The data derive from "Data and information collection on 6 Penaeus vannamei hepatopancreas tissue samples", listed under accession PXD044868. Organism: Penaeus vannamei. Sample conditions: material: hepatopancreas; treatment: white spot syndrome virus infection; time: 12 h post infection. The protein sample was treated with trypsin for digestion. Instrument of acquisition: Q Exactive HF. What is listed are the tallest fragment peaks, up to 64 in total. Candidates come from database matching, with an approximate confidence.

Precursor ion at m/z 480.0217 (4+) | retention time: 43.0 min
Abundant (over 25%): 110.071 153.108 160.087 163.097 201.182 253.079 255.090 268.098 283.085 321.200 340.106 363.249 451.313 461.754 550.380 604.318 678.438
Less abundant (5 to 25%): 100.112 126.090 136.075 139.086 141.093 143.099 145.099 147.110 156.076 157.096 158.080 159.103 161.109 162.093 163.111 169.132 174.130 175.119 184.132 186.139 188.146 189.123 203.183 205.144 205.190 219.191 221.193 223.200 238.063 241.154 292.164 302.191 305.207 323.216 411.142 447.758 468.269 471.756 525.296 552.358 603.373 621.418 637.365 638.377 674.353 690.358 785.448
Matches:
- [iTRAQ8plex]-YGLFHLGDASTK[iTRAQ8plex] (prob. 99%)
Mods: an iTRAQ 8-plex tag on the N-terminus and an iTRAQ 8-plex tag on K12; Molecular formula: C74[13C]14H137N21[15N]2O24; Theoretical neutral mass: 1916.0617 Da; Precursor mass error: -2.1 ppm; Share of listed intensity explained: 24%; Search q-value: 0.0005; Measured neutral mass: 1916.058 Da; Residues the ladder does not order: L6-D8, A9-S10
Peak identities: 110.07 is imm. H | 136.08 is imm. Y | 451.31 is y1 | 461.75 is b5 2+ | 468.27 is b1 | 525.30 is b2 | 552.36 is y2 | 604.32 is b8 2+ | 638.38 is b3 | 674.35 is b10-H2O 2+ | 785.45 is b4